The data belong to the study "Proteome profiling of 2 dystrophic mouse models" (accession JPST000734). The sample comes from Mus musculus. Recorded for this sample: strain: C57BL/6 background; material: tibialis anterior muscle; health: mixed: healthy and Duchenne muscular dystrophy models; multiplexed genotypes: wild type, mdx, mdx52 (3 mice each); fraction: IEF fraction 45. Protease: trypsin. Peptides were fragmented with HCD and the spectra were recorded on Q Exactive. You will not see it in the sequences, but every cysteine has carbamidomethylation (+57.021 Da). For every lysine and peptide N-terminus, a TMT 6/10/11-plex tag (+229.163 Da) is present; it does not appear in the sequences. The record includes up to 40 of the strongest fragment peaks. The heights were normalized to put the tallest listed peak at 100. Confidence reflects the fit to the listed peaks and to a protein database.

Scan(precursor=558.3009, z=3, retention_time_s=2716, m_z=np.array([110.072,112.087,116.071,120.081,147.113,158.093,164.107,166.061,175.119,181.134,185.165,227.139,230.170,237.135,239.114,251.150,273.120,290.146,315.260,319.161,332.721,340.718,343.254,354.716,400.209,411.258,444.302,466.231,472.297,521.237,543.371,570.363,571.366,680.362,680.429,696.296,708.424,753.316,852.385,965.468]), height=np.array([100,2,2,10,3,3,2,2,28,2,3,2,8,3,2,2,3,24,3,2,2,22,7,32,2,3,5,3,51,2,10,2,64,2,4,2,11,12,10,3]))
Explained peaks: y_1 +R (175.119); y_2 +D (290.146); y_6 (696.296); y_7 +G (753.316); y_8 +V (852.385); y_9 +L (965.468); b_1 +L (343.254); b_2 +E (472.297); b_3 +V (571.366); b_4 +H (708.424); b_4(2+) (354.716); b_5(2+) +L (411.258); y_1-17 (158.093); y_2-17 (273.120); a_1 (315.260); a_2 (444.302); a_3 (543.371); a_4 (680.429); internal VH (237.135); internal HL (251.150); imm. H (110.072); imm. R-17 (112.087); imm. F (120.081); whole tag (230.170)
Call: LEVHLVGGFSDDR [high, 99%]
Formula: C71[13C]4H118N19[15N]O23
Bond coverage: 9 of 12
Measured neutral mass: 1671.881 Da
Residues the ladder does not order: G8-D11